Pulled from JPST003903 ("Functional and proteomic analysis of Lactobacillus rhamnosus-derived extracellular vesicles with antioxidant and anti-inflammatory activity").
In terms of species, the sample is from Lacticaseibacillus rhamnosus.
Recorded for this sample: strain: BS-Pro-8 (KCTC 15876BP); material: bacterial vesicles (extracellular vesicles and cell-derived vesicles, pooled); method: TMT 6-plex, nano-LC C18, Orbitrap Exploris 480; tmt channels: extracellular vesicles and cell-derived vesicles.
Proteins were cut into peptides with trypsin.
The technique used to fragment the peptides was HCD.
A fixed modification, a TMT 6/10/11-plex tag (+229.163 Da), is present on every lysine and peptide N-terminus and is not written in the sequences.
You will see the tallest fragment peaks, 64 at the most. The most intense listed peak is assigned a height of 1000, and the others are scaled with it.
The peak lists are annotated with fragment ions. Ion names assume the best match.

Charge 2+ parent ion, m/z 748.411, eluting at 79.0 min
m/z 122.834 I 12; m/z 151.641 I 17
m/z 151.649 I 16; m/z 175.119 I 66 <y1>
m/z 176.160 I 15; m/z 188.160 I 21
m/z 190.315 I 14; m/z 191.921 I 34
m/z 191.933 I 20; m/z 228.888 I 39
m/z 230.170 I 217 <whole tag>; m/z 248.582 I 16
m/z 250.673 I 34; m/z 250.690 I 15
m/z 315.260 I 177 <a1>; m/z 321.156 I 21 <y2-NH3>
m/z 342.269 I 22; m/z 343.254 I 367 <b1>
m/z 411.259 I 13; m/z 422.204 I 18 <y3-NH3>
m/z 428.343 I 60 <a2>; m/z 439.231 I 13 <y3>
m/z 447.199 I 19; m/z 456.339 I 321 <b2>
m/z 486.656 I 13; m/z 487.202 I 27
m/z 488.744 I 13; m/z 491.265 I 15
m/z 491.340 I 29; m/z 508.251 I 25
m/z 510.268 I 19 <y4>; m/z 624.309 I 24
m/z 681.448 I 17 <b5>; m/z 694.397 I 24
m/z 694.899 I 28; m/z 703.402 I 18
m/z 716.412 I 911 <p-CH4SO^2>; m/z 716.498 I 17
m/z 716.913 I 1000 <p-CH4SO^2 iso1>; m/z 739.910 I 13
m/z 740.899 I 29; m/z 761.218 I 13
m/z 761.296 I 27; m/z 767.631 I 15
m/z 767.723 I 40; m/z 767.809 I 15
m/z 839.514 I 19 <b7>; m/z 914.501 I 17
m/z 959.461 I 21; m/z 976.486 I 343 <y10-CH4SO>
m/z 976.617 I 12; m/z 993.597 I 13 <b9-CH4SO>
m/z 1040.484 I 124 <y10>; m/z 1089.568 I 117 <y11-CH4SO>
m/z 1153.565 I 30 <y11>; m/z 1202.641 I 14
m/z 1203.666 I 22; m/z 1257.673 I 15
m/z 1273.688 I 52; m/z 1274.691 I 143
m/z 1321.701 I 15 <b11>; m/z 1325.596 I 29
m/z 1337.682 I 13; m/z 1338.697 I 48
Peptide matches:
1) IIPAGTGM[+15.9949]ATYR 99%
PTMs: oxidation on M8
Chemical formula: C63[13C]4H111N16[15N]O19S
Calculated mass: 1494.8067 Da
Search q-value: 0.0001
Protein: DNA-directed RNA polymerase subunit beta' (rpoC, A0A508ZAW6)
Species: Lacticaseibacillus rhamnosus
Observed mass: 1494.807 Da
Residues the ladder does not order: P3-G5, T6-G7, T10-Y11